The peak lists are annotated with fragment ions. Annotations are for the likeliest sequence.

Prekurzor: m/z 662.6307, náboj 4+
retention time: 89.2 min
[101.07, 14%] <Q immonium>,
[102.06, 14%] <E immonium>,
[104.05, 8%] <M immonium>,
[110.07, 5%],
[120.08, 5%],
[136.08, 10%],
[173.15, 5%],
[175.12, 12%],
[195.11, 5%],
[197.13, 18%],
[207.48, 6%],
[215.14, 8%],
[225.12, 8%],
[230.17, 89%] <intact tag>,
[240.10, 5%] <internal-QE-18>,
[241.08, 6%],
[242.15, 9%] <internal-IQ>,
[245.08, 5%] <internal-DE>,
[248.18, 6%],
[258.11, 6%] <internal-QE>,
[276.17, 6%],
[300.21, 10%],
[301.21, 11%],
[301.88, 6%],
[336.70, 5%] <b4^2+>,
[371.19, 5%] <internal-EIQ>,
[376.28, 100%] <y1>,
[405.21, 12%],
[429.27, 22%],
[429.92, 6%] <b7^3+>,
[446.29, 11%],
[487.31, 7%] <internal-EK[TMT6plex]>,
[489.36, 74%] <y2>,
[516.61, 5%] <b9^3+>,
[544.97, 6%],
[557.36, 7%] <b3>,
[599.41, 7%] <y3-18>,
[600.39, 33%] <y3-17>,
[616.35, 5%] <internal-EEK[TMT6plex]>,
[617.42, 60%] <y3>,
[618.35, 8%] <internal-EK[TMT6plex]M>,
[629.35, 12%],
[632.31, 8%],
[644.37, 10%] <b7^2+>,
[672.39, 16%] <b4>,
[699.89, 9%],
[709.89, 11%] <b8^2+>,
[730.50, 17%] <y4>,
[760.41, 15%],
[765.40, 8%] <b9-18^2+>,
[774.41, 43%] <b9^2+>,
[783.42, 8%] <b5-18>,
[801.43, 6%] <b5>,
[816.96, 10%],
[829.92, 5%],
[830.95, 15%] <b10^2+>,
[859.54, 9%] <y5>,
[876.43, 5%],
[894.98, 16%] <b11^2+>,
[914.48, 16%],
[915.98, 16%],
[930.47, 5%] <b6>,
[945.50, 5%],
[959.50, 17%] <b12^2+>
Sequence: AQK[TMT6plex]DEEK[TMT6plex]MEIQEIQLK[TMT6plex] [very high]
Mods: a TMT 6/10/11-plex tag on K3, a TMT 6/10/11-plex tag on K7 and a TMT 6/10/11-plex tag on K16
Chemical formula: C107[13C]12H202N25[15N]3O36S
Precursor mass error: +2.5 ppm
Intensity explained: 70%
Backbone bonds with an ion: 13 of 15
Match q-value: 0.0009
Organism: Mus musculus
Precursor neutral mass: 2646.494 Da
Residues the ladder does not order: A1-K3

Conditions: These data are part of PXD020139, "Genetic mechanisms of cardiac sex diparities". The sample was taken from Mus musculus. Experimental condition: material: heart; mixed conditions: sexes and strains or genotypes in one TMT set; fraction: 3. Cleaved with trypsin. The instrument was Q Exactive HF, and the fragmentation method was HCD.